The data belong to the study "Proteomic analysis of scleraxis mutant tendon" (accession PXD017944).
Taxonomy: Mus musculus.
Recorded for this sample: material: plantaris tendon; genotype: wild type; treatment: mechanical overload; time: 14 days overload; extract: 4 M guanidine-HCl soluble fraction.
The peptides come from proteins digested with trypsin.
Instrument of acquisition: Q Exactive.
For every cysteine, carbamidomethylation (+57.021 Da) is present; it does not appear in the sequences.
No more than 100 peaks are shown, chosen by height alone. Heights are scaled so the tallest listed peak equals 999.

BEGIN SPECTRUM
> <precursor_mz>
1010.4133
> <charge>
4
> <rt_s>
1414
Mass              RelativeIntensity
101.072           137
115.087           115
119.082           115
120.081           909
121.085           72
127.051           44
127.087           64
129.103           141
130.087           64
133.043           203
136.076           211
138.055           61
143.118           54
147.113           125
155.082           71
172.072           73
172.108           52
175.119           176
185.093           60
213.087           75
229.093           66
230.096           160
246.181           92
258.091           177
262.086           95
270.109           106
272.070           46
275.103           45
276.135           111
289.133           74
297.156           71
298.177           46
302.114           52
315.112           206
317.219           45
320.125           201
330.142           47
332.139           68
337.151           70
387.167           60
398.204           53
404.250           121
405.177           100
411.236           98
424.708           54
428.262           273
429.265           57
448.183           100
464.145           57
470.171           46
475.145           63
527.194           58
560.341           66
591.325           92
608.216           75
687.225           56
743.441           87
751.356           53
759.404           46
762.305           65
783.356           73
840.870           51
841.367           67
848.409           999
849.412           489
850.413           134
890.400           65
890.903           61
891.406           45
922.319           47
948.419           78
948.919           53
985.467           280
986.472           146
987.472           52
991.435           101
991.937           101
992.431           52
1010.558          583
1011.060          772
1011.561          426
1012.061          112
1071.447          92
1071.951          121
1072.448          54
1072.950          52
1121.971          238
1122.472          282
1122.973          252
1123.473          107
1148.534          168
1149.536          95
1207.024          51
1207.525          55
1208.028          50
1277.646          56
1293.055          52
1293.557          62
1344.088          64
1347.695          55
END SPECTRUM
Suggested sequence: DGFQCGPCPDGYTGNGITCSDVDECKYHPCYPGVR
Assignment confidence: 0.99
Formula: C168H244N48O59S5; Calculated mass: 4037.6172 Da; Precursor error: +1.7 ppm; Bond coverage: 18 of 34; Protein: Thrombospondin-4 (Thbs4, Q9Z1T2); Location: 308-342; Neutral mass: 4037.624 Da
What each peak is:
m/z 101.07: imm Q
m/z 120.08: imm F
m/z 121.09: imm F M+1
m/z 127.09: internal GP-CO
m/z 133.04: imm C(cam)
m/z 136.08: imm Y
m/z 155.08: internal GP
m/z 172.07: internal GN
m/z 175.12: y1
m/z 185.09: internal PD-CO
m/z 213.09: internal PD
m/z 229.09: internal GNG
m/z 230.10: internal PC-CO
m/z 258.09: internal PC
m/z 262.09: internal TC
m/z 270.11: internal PDG
m/z 276.14: internal FQ
m/z 289.13: internal CK
m/z 302.11: b3-H2O
m/z 315.11: internal CGP
m/z 320.13: b3
m/z 330.14: internal TGNG
m/z 411.24: y4-NH3
m/z 424.71: y7 2+
m/z 428.26: y4
m/z 429.27: y4 M+1
m/z 448.18: b4
m/z 464.15: internal TCSD
m/z 470.17: internal PCPD
m/z 475.15: internal CGPC
m/z 527.19: internal PCPDG
m/z 591.33: y5
m/z 608.22: b5
m/z 751.36: y6
m/z 783.36: y12 2+
m/z 840.87: y13 2+
m/z 841.37: y13 2+ M+1
m/z 848.41: y7
m/z 849.41: y7 M+1
m/z 850.41: y7 M+2
m/z 890.40: y14 2+
m/z 890.90: y14 2+ M+1
m/z 891.41: y14 2+ M+2
m/z 922.32: b8
m/z 985.47: y8
m/z 986.47: y8 M+1
m/z 987.47: y8 M+2
m/z 991.44: y16 2+
m/z 991.94: y16 2+ M+1
m/z 992.43: y16 2+ M+2
m/z 1071.45: y17 2+
m/z 1071.95: y17 2+ M+1
m/z 1072.45: y17 2+ M+2
m/z 1072.95: y17 2+ M+3
m/z 1121.97: y18 2+
m/z 1122.47: y18 2+ M+1
m/z 1122.97: y18 2+ M+2
m/z 1123.47: y18 2+ M+3
m/z 1148.53: y9
m/z 1149.54: y9 M+1
m/z 1207.02: y20 2+
m/z 1207.53: y20 2+ M+1
m/z 1208.03: y20 2+ M+2